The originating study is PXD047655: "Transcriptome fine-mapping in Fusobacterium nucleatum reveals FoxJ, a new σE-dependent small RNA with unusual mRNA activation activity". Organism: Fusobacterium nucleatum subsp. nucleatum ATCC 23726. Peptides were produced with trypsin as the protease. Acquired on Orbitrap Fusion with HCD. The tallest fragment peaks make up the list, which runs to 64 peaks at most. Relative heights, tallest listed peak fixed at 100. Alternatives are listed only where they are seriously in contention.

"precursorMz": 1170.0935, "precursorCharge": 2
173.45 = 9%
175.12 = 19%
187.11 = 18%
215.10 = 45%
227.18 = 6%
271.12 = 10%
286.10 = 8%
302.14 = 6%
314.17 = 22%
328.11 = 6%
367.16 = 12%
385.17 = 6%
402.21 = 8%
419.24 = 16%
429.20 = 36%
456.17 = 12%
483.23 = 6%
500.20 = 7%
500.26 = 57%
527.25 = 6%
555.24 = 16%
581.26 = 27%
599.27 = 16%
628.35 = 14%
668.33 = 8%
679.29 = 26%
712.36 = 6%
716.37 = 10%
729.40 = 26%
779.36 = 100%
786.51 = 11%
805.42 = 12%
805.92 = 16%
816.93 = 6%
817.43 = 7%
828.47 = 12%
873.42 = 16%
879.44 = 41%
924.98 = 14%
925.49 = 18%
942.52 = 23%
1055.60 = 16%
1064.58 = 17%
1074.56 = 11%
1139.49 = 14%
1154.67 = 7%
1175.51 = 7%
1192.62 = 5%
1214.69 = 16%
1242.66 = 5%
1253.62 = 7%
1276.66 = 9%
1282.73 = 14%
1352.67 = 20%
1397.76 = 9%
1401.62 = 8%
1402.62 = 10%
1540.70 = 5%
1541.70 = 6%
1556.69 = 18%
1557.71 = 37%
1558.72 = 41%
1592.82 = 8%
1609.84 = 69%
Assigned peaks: {"y1": 175.12, "a2": 187.11, "b2": 215.10, "internal-VDS": 302.14, "b3": 314.17, "internal-PDD": 328.11, "b4": 429.20, "internal-PDDQ": 456.17, "y4-17": 483.23, "y4": 500.26, "internal-PDDQV": 555.24, "b6-18": 599.27, "y5": 628.35, "internal-PDDQVI": 668.33, "b7-18": 712.36, "y6": 729.40, "y14^2": 805.42, "y14^2+i": 805.92, "y7": 828.47, "y8-17": 925.49, "y8": 942.52, "y9": 1055.60, "y10": 1154.67, "y11": 1282.73, "y12": 1397.76, "y14-17": 1592.82, "y14": 1609.84}
Rank 1: DVVDSTIPDDQVINVTKPNNR - 0.99
Bond coverage: 14 of 20
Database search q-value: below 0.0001
Protein match: Outer membrane autotransporter barrel domain protein (HMPREF0397_0489, D5RBA4)
Residues: 399-419
Taxon: Fusobacterium nucleatum
Residues the ladder does not order: D1-V2, S5-I7, P8-D9, P18-N20